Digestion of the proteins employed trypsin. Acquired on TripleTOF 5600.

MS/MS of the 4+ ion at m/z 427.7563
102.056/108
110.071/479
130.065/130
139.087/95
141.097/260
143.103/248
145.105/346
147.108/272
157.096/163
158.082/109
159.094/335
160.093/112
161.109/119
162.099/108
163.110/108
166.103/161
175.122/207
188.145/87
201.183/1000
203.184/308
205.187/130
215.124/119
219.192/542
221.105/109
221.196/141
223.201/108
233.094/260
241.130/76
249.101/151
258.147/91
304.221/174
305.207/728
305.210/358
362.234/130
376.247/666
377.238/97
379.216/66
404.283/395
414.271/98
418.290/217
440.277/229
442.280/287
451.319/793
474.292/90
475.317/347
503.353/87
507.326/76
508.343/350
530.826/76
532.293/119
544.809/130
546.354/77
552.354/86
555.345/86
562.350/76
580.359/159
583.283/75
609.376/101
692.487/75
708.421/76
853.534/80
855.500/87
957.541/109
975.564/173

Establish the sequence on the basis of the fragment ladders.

Precursor m/z 427.7563 at 4+ works out to 1706.996 Da neutral mass.

Here is the y series, read from the C-terminus and starting from water plus a proton (19.018):
y1 451.319: +432.301 = K(+304.21)
y2 580.359: +129.040 = E
y3 708.421: +128.062 = Q
y4 855.500: +147.079 = F
Gap between the last y ion and the whole peptide (MH+): 852.50 = an unassigned stretch

Take a proton (1.007) as the start and read the b series from the N-terminus:
b1 376.247: +375.240 = A with the terminal +304.21
b2 475.317: +99.070 = V
b 853.534: +378.217 = an unassigned stretch

From these steps alone: [+304.2054]-AV{378.217}FQEK[+304.2054].

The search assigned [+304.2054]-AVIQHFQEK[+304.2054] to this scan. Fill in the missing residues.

- IQH: calculated 378.202, observed 378.217
The whole peptide comes to 1706.993 Da, against 1706.996 measured.

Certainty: secure
Ions assigned: 451.319: y1 | 376.247: b1 | 110.071: imm. H | 475.317: b2 | 580.359: y2 | 102.056: imm. E | 855.500: y4 | 853.534: b5 | 708.421: y3 | 562.350: y2-H2O